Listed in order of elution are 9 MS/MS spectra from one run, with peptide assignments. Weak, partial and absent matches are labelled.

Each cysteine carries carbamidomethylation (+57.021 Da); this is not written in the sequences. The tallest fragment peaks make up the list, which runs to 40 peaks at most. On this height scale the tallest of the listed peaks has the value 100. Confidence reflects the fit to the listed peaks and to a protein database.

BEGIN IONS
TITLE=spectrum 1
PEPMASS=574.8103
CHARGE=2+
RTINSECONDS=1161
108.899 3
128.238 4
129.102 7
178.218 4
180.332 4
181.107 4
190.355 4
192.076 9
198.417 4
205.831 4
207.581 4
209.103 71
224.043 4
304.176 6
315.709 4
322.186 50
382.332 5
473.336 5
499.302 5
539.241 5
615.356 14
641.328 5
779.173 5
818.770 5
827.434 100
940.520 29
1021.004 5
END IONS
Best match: AHLPDTKNPR
Conf.: high
Elemental formula: C49H81N17O15
Precursor error: -3.3 ppm
Bond coverage: 3 of 9
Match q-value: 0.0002
Measured neutral mass: 1147.606 Da
Order not fixed by the main ion series: A1-H2, P4-D5, T6-R10
Peak identities: 181.107 -> a2 | 209.103 -> b2 | 304.176 -> b3-H2O | 322.186 -> b3 | 615.356 -> y5 | 827.434 -> y7 | 940.520 -> y8

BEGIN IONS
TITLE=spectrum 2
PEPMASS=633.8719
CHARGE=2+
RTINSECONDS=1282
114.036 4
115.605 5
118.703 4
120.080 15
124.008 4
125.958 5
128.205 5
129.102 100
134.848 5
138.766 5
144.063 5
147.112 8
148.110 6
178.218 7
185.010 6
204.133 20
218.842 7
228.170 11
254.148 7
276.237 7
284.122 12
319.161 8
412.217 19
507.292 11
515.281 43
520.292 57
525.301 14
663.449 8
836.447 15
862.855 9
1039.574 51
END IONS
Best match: VKPGEKIPVDGK
Conf.: high
Elemental formula: C57H99N15O17
Precursor error: -4.0 ppm
Bond coverage: 5 of 11
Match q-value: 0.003
Measured neutral mass: 1265.729 Da
Order not fixed by the main ion series: V1-K2, P3-I7, P8-V9
Peak identities: 129.102 -> y1-H2O | 147.112 -> y1 | 204.133 -> y2 | 228.170 -> b2 | 284.122 -> int. PGE | 319.161 -> y3 | 412.217 -> int. KPGE | 515.281 -> y5 | 520.292 -> y10^2 | 525.301 -> int. PGEKI | 1039.574 -> y10

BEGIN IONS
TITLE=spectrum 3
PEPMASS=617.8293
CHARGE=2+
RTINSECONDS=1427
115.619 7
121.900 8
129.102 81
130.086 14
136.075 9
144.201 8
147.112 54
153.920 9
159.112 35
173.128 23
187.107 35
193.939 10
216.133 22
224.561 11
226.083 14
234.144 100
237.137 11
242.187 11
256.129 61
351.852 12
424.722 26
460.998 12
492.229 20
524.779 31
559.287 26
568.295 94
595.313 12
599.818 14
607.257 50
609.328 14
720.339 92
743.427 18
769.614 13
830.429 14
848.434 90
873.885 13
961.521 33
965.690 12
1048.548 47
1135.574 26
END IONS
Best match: VSSIKIDEESK
Conf.: very high
Elemental formula: C52H91N13O21
Precursor error: -1.0 ppm
Bond coverage: 9 of 10
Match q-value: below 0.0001
Measured neutral mass: 1233.644 Da
Order not fixed by the main ion series: none
Peak identities: 129.102 -> y1-H2O | 130.086 -> y1-NH3 | 147.112 -> y1 | 159.112 -> a2 | 187.107 -> b2 | 216.133 -> y2-H2O | 234.144 -> y2 | 242.187 -> int. IK | 256.129 -> b3-H2O | 424.722 -> y7^2 | 492.229 -> y4 | 524.779 -> y9^2 | 559.287 -> y10-H2O^2 | 568.295 -> y10^2 | 607.257 -> y5 | 720.339 -> y6 | 743.427 -> b7 | 830.429 -> y7-H2O | 848.434 -> y7 | 961.521 -> y8 | 1048.548 -> y9 | 1135.574 -> y10

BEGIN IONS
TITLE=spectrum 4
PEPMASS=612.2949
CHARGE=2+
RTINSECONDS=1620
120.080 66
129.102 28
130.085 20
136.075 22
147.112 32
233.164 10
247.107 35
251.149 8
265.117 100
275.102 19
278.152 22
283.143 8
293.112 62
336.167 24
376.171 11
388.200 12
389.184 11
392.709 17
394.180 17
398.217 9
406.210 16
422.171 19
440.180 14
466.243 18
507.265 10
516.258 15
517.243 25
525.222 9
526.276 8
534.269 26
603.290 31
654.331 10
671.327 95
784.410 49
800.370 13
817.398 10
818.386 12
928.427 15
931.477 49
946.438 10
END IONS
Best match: EYFLHQQMK
Conf.: very high
Elemental formula: C56H82N14O15S
Precursor error: -4.3 ppm
Bond coverage: 7 of 8
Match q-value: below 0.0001
Measured neutral mass: 1222.575 Da
Order not fixed by the main ion series: E1-Y2
Peak identities: 120.080 -> imm. F | 129.102 -> y1-H2O | 130.085 -> y1-NH3 | 136.075 -> imm. Y | 147.112 -> y1 | 251.149 -> int. LH | 265.117 -> a2 | 275.102 -> b2-H2O | 278.152 -> y2 | 293.112 -> b2 | 336.167 -> y5^2 | 388.200 -> y3-H2O | 389.184 -> y3-NH3 | 392.709 -> y6^2 | 394.180 -> int. HQQ | 398.217 -> int. FLH | 406.210 -> y3 | 422.171 -> b3-H2O | 440.180 -> b3 | 466.243 -> y7^2 | 507.265 -> int. LHQQ | 516.258 -> y4-H2O | 517.243 -> y4-NH3 | 525.222 -> int. HQQM | 526.276 -> int. FLHQ | 534.269 -> y4 | 603.290 -> precursor-H2O^2 | 671.327 -> y5 | 784.410 -> y6 | 800.370 -> b6-H2O | 818.386 -> b6 | 928.427 -> b7-H2O | 931.477 -> y7 | 946.438 -> b7

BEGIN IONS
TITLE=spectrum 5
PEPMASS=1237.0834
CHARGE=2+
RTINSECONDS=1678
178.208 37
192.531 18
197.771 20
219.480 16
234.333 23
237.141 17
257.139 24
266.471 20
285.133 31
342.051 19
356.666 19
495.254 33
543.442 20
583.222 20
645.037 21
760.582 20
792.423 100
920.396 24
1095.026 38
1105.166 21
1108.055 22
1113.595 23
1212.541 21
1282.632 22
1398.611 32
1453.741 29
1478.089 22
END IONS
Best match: HFPGHGDTATDSHHALPTVNFSK
Conf.: low
Measured neutral mass: 2472.152 Da
Peak identities: 257.139 -> a2 | 285.133 -> b2 | 495.254 -> y4 | 792.423 -> y7 | 920.396 -> b9 | 1095.026 -> y21^2 | 1113.595 -> y10

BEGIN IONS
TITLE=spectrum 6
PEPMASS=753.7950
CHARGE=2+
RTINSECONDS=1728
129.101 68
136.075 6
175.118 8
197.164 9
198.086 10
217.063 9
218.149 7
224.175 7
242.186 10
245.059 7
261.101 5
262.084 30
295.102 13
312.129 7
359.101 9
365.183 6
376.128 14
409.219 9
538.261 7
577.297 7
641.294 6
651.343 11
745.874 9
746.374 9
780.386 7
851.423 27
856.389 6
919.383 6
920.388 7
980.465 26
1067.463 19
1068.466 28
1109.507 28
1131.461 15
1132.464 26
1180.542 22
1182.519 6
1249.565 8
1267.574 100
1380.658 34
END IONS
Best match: M[Oxidation]NNPDYDFEM[Oxidation]AK
Conf.: very high
Elemental formula: C63H91N15O24S2
Precursor error: -3.2 ppm
Bond coverage: 6 of 11
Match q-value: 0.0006
Measured neutral mass: 1505.575 Da
Order not fixed by the main ion series: M1-N2, P4-D5, Y6-D7, F8-E9, A11-K12
Peak identities: 129.101 -> y1-H2O | 136.075 -> imm. Y | 198.086 -> b2-CH4SO | 218.149 -> y2 | 245.059 -> b2-NH3 | 262.084 -> b2 | 312.129 -> b3-CH4SO | 359.101 -> b3-NH3 | 365.183 -> y3 | 376.128 -> b3 | 577.297 -> y5-CH4SO | 641.294 -> y5 | 919.383 -> y7 | 920.388 -> y7 M+1 | 1067.463 -> y9-CH4SO | 1131.461 -> y9

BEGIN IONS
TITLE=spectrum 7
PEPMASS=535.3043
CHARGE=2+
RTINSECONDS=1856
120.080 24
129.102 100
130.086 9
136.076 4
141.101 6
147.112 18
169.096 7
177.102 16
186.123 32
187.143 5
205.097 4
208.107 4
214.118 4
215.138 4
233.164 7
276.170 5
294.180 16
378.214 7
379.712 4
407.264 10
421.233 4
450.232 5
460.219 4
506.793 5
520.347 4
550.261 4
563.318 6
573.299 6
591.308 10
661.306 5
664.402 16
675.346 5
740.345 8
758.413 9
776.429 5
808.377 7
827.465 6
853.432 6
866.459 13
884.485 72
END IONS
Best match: GKGYGSLLFK
Conf.: very high
Elemental formula: C51H80N12O13
Precursor error: -2.6 ppm
Bond coverage: 8 of 9
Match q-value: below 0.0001
Measured neutral mass: 1068.594 Da
Order not fixed by the main ion series: G5-S6
Peak identities: 120.080 -> imm. F | 129.102 -> y1-H2O | 130.086 -> y1-NH3 | 136.076 -> imm. Y | 147.112 -> y1 | 169.096 -> b2-NH3 | 186.123 -> b2 | 276.170 -> y2-H2O | 294.180 -> y2 | 379.712 -> b8-H2O^2 | 407.264 -> y3 | 506.793 -> y9^2 | 520.347 -> y4 | 550.261 -> b6 | 664.402 -> y6 | 758.413 -> b8-H2O | 776.429 -> b8 | 827.465 -> y7 | 884.485 -> y8

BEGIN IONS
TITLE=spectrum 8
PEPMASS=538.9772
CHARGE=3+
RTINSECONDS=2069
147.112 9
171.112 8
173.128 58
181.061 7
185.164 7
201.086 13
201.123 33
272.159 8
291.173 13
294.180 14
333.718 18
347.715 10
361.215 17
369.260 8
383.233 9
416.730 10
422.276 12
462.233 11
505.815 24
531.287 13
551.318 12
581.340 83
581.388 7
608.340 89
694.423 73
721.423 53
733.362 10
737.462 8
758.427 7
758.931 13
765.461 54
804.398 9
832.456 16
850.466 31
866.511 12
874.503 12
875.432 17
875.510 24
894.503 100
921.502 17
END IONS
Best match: VLRPDIAELGEKFK
Conf.: very high
Elemental formula: C74H123N19O21
Precursor error: -2.7 ppm
Bond coverage: 11 of 13
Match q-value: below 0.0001
Measured neutral mass: 1613.910 Da
Order not fixed by the main ion series: L2-R3, P4-D5
Peak identities: 147.112 -> y1 | 171.112 -> int. LG | 185.164 -> a2 | 201.086 -> int. AE | 291.173 -> b5^2 | 294.180 -> y2 | 347.715 -> b6^2 | 361.215 -> y6^2 | 369.260 -> b3 | 383.233 -> b7^2 | 416.730 -> y7-H2O^2 | 422.276 -> y3 | 462.233 -> int. GEKF | 551.318 -> y4 | 581.340 -> b5 | 608.340 -> y5 | 694.423 -> b6 | 721.423 -> y6 | 737.462 -> a7 | 758.427 -> y13^2 | 765.461 -> b7 | 832.456 -> y7-H2O | 850.466 -> y7 | 866.511 -> a8 | 894.503 -> b8 | 921.502 -> y8

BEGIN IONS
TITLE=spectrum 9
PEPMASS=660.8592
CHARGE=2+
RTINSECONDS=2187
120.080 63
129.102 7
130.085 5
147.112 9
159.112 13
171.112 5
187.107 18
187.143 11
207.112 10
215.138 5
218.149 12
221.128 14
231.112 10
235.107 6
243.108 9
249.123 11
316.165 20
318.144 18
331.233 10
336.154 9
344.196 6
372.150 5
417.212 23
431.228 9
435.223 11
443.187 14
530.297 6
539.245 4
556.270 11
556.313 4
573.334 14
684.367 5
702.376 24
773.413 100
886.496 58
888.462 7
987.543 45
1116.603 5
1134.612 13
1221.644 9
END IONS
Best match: VSFTIAENQIAK
Conf.: very high
Elemental formula: C59H97N15O19
Precursor error: -3.5 ppm
Bond coverage: 10 of 11
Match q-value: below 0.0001
Measured neutral mass: 1319.704 Da
Order not fixed by the main ion series: N8-Q9
Peak identities: 120.080 -> imm. F | 129.102 -> y1-H2O | 130.085 -> y1-NH3 | 147.112 -> y1 | 159.112 -> a2 | 187.107 -> b2 | 187.143 -> int. TI-CO | 207.112 -> int. SF-CO | 215.138 -> int. TI | 218.149 -> y2 | 221.128 -> int. FT-CO | 231.112 -> int. FT-H2O | 235.107 -> int. SF | 243.108 -> int. NQ | 249.123 -> int. FT | 316.165 -> b3-H2O | 318.144 -> int. SFT-H2O | 331.233 -> y3 | 336.154 -> int. SFT | 372.150 -> int. ENQ | 417.212 -> b4-H2O | 435.223 -> b4 | 443.187 -> int. AENQ | 530.297 -> b5-H2O | 556.313 -> y5-NH3 | 573.334 -> y5 | 684.367 -> y6-H2O | 702.376 -> y6 | 773.413 -> y7 | 886.496 -> y8 | 987.543 -> y9 | 1116.603 -> y10-H2O | 1134.612 -> y10 | 1221.644 -> y11

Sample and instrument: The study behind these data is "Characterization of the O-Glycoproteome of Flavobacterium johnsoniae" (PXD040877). The sample analysed here came from Flavobacterium johnsoniae UW101. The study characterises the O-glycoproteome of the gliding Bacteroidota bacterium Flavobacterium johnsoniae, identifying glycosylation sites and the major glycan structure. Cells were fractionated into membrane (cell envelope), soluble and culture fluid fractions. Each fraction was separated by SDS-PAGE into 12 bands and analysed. Conditions of this sample: strain: UW101; extract: SDS-PAGE gel bands, trypsin digest. The digesting enzyme was trypsin. For these measurements the instrument was Orbitrap Fusion Lumos.